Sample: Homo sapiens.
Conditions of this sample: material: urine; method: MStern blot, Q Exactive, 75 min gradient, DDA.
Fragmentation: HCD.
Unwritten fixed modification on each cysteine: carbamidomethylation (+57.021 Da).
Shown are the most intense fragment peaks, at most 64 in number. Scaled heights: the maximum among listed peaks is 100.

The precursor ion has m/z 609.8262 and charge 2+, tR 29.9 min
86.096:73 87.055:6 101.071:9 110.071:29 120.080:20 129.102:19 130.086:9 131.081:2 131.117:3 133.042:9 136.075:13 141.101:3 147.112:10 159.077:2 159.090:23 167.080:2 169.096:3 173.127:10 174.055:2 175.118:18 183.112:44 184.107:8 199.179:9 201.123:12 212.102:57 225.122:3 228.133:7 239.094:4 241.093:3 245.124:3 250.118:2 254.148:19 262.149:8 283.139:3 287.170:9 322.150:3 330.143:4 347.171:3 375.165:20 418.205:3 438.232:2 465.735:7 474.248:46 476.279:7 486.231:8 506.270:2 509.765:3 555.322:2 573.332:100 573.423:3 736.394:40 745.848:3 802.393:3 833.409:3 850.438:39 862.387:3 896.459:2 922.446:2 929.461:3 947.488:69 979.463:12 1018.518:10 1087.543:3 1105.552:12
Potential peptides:
1. LSAPNYPTISR	0.99
Chemical formula: C54H87N15O17 | Calculated monoisotopic mass: 1217.6404 Da | Precursor mass error: -2.1 ppm | Explained intensity: 75% | Bonds covered: 9 of 10 | From protein: Fibulin-5 (FBLN5, Q9UBX5) | Order not shown by the fragments: T8-I9
Matched peaks: {"y5": 573.332, "L/I immonium": 86.096, "y8": 947.488, "int(PN)": 212.102, "y8^2+": 474.248, "b2-H2O": 183.112, "y6": 736.394, "y7": 850.438, "int(PNY)": 375.165, "b3-H2O": 254.148, "y1": 175.118, "Y immonium": 136.075, "y10": 1105.552, "b2": 201.123, "a2": 173.127, "y9": 1018.518, "y5^2+": 287.170, "int(PN-CO)": 184.107, "y2": 262.149, "y4": 476.279, "y8-NH3^2+": 465.735, "N immonium": 87.055, "y9^2+": 509.765, "int(APN)": 283.139, "y10-H2O": 1087.543, "y7-NH3": 833.409, "y2-NH3": 245.124, "int(AP)": 169.096, "int(AP-CO)": 141.101, "int(SA)": 159.077, "int(SA-CO)": 131.081, "y5-H2O": 555.322}